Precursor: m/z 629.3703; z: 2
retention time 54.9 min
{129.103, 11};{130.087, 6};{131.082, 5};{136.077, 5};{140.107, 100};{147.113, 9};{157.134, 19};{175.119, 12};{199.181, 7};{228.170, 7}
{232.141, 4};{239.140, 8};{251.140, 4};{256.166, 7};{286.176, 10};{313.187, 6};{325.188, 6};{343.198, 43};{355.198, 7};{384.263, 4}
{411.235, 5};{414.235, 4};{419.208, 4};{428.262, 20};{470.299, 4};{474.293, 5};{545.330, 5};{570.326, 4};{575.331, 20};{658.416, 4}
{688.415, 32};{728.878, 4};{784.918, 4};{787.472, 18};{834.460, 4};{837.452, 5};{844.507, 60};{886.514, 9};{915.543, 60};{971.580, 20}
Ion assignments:
- y1, 175.12
- y2, 232.14
- y4, 428.26
- y5, 575.33
- y6, 688.42
- y8, 844.51
- y9, 915.54
- b3, 343.20
- b4, 414.24
- b6, 570.33
- y4-NH3, 411.24
- b3-H2O, 325.19
- a2, 131.08
- internal-AK[Propionyl]-CO, 228.17
- internal-AK[Propionyl], 256.17
- internal-K[Propionyl]AG, 313.19
Putative IDs:
1. SAK[Propionyl]AGVIFPVGR (90%)
Molecular formula: C58H96N16O15 | Monoisotopic mass: 1256.7241 Da | Mass error: +1.5 ppm | Matched intensity: 52% | Bonds covered: 7 of 11 | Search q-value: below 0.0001 | From protein: Core histone macro-H2A.1 (MACROH2A1, O75367) | Position in protein: 16-27 | Protein's organism: Homo sapiens | Measured neutral mass: 1256.726 Da | Residues whose order the peaks leave open: S1-K3, G5-V6, P9-V10

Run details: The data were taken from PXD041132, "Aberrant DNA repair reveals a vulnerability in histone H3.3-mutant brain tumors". In terms of species, the sample is from Homo sapiens. The sample: strain: U2OS; material: cells (histone gel bands from total extract). Digestion: trypsin. Note that the data were acquired on Q Exactive HF with HCD fragmentation.